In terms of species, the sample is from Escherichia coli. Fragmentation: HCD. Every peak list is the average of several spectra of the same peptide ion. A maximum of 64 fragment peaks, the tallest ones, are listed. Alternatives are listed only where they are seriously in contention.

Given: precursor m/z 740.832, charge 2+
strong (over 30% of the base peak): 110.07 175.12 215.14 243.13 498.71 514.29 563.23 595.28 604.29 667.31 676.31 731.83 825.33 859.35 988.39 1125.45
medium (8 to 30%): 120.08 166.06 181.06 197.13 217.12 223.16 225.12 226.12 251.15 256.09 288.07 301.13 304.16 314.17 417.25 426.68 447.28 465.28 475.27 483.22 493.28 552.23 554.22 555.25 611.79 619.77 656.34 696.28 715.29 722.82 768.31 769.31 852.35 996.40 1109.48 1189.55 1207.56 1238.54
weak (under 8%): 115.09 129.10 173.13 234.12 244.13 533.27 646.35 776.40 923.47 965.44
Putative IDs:
1. ELLHYC(gsh)LER, probability 0.99
Modified residues: glutathionylation on C6 | Theoretical neutral mass: 1479.6486 Da | Bonds covered: 8 of 8 | Protein: ADP-L-glycero-D-manno-heptose-6-epimerase (hldD, P67910) | Position in protein: 99-107 | Organism: Escherichia coli | Order not fixed by the main ion series: none
Annotated peaks:
H immonium	110.07
y1	175.12
a2	215.14
int. LH-CO	223.16
b2-H2O	225.12
b2	243.13
b2 M+1	244.13
int. LH	251.15
int. HY	301.13
y2	304.16
y3	417.25
a4	465.28
b4-H2O	475.27
b4	493.28
y6-H2O 2+	554.22
y6 2+	563.23
y7 2+	619.77
b5	656.34
y8-H2O 2+	667.31
y8 2+	676.31
precursor-H2O 2+	731.83
y4	825.33
y5	988.39
y6	1125.45
y7	1238.54